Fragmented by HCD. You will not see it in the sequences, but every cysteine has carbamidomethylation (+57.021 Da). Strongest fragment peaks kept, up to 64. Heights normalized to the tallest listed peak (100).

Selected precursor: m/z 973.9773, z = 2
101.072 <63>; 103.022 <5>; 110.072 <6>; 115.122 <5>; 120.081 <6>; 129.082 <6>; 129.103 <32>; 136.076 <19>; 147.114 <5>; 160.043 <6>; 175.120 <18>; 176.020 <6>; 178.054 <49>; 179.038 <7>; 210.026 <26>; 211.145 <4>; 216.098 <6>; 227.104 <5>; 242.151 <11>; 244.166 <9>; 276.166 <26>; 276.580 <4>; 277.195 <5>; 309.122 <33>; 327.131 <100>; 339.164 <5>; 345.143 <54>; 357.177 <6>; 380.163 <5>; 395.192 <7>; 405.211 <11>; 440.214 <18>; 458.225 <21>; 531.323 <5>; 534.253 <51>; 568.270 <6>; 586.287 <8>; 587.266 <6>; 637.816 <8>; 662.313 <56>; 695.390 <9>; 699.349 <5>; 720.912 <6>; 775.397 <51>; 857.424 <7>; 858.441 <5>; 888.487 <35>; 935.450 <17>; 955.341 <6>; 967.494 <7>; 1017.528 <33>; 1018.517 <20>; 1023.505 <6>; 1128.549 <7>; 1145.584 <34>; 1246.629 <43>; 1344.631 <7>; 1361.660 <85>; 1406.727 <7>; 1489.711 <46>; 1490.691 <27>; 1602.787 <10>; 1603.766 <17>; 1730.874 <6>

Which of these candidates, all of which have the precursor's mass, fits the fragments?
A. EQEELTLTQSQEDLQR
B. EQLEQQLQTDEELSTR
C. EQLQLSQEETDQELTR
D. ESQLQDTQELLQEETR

ESQLQDTQELLQEETR, candidate D. Matched fragment ions of the b and y series: 1 for A, 2 for B, 2 for C and 17 for D.

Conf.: 99%
Explained peaks:
175.120,y1
276.166,y2
405.211,y3
534.253,y4
662.313,y5
775.397,y6
888.487,y7
1017.528,y8
1145.584,y9
1246.629,y10
1361.660,y11
1489.711,y12
1602.787,y13
1730.874,y14
345.143,b3
458.225,b4
586.287,b5
1128.549,y9-NH3
1344.631,y11-NH3
857.424,y14-NH3++
327.131,b3-H2O
440.214,b4-H2O
568.270,b5-H2O
216.098,internal-SQ
242.151,internal-QL
357.177,internal-LQD
101.072,Q immonium